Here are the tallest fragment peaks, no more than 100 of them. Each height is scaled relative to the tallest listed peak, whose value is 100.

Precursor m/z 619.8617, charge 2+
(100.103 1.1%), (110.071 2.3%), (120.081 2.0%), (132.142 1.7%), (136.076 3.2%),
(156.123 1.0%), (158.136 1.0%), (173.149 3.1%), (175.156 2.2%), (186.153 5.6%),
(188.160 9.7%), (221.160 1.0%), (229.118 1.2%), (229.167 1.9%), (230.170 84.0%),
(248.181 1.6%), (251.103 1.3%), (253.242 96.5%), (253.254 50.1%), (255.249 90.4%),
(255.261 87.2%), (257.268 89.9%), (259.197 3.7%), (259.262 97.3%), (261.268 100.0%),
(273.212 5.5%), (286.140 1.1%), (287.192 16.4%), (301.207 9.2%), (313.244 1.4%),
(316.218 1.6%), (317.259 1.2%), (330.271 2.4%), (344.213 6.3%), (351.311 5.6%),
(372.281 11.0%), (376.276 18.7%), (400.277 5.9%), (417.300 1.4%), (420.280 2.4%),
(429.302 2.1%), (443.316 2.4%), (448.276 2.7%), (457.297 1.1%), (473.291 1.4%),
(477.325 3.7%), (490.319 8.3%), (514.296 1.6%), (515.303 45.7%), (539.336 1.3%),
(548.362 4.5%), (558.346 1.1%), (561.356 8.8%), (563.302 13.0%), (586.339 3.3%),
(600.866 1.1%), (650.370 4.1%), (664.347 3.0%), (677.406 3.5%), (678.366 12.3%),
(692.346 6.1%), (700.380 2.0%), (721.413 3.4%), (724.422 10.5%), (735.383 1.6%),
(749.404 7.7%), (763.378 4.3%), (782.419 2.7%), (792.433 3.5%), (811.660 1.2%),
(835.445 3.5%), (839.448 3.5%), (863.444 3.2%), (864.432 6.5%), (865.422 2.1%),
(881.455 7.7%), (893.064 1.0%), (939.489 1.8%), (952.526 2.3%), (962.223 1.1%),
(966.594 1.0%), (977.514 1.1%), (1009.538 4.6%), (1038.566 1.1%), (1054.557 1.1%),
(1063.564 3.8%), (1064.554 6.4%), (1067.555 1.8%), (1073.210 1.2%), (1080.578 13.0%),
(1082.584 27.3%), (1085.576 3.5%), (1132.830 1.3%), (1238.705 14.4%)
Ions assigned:
* 376.276 = y1
* 490.319 = y2
* 561.356 = y3
* 724.422 = y4
* 839.448 = y5
* 952.526 = y6
* 287.192 = b1
* 400.277 = b2
* 515.303 = b3
* 678.366 = b4
* 749.404 = b5
* 863.444 = b6
* 473.291 = y2-17
* 259.197 = a1
* 372.281 = a2
* 650.370 = a4
* 721.413 = a5
* 136.076 = immonium Y
* 230.170 = cleaved tag
Proposed sequence: [+229.1629]-GIDYANK[+229.1629], highly likely, 90%
Chemical formula: C50[13C]8H93N11[15N]2O16 | Error: +1.3 ppm | Explained intensity: 23% | Bonds covered: 6 of 6 | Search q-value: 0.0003 | From protein: Malate dehydrogenase, mitochondrial (MGAL_10B038946, A0A8B6GBJ7) | Protein positions: 223-229 | Taxon: Mytilus galloprovincialis | Observed mass: 1237.709 Da
Further peaks fit a co-eluting peptide: [+229.1629]-AFDEATK[+229.1629]/2 at m/z 620.35, with b2 448.276, y2 477.325, y3 548.362, b3 563.302, y4 677.406, b4 692.346, b5 763.378, y5 792.433, b6 864.432

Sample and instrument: The material is from Mytilus galloprovincialis. The sample: material: oocytes; multiplexed conditions: seawater control, DMSO 1.5 M, ethylene glycol 1.5 M, each cryoprotectant with flash freezing or monitored slow freezing; fraction: 4. Proteins were subjected to digestion with trypsin. Data were collected on LTQ Orbitrap Elite.